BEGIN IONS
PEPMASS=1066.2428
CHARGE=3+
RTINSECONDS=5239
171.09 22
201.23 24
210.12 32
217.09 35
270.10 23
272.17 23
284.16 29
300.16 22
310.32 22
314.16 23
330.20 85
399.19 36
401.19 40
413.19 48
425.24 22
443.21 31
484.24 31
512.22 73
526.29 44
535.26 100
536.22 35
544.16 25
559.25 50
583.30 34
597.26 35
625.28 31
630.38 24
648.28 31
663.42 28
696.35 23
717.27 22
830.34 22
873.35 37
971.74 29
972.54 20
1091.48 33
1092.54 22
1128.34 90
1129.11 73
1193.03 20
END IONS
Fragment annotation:
284.16  y2 +HK
535.26  y5 +PGP
663.42  y6 +K
1091.48  y10
830.34  y16^2
971.74  y19^2 +SPV
648.28  y19^3
1128.34  y22^2 +PTD
1193.03  y23^2 +E
217.09  b2 +TD
330.20  b3 +L
443.21  b4 +I
544.16  b5 +T
425.24  b4-18
526.29  b5-18
696.35  b7-18
536.22  y5+i
1092.54  y10+i
First choice: TDLITVAVEPTDSPVIAQALAGEEIKPGPHK
Match confidence: 0.45
Alternatives: TDLITVAVEPTDSPVIAQALAGEELKPGPHK (confidence 0.45)
Measured neutral mass: 3195.707 Da

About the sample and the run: Sample origin: Salmonella phage SPN3US. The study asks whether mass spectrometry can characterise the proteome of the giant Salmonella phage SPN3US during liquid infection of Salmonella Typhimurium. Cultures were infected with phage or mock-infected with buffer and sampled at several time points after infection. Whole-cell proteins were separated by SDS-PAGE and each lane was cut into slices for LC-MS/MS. Conditions of this sample: material: cells; medium: M9CA medium with glucose. Proteolytic enzyme: trypsin. MS/MS acquired on Orbitrap Fusion Lumos. Expect fragment mass errors of up to 0.5 m/z.